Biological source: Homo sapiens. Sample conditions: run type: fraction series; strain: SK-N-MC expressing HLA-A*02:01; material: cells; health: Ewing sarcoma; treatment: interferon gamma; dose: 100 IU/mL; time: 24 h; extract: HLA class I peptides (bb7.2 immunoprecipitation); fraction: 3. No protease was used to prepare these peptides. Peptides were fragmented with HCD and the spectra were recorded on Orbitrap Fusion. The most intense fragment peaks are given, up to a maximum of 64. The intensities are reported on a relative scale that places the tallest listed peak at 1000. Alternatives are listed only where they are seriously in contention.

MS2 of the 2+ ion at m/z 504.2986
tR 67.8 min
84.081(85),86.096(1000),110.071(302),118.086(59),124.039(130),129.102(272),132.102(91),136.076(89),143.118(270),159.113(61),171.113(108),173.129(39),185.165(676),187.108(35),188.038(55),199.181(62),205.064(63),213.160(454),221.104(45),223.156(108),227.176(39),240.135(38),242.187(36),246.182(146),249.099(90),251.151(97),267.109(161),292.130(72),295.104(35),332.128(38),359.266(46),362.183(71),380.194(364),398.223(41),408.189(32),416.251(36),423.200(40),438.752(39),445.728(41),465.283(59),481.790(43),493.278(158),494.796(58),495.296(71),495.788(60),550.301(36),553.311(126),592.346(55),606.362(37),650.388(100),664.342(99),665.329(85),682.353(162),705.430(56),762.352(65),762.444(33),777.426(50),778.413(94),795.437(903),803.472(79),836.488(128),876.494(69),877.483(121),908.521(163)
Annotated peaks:
* 86.096 = Imm-L/I
* 110.071 = Imm-H
* 132.102 = y1+
* 143.118 = int. IG-CO
* 171.113 = int. IG
* 185.165 = a2+
* 199.181 = int. LI-CO
* 213.160 = b2+
* 223.156 = int. HI-CO
* 227.176 = int. LI
* 249.099 = int. EH-H2O
* 251.151 = int. HI
* 267.109 = int. EH
* 362.183 = int. IEH-H2O
* 380.194 = int. IEH
* 398.223 = y7++
* 416.251 = y4+
* 438.752 = b8++
* 493.278 = int. LIEH
* 495.296 = prec-H2O++
* 495.788 = prec-NH3++
* 553.311 = y5+
* 592.346 = b5+
* 664.342 = y6-H2O+
* 665.329 = y6-NH3+
* 682.353 = y6+
* 705.430 = b6+
* 777.426 = y7-H2O+
* 778.413 = y7-NH3+
* 795.437 = y7+
* 876.494 = b8+
* 908.521 = y8+
Best candidate: VLIEHIGNL
Reliability: 99%
Backbone bonds with an ion: 7 of 8
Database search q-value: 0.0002
Neutral mass: 1006.583 Da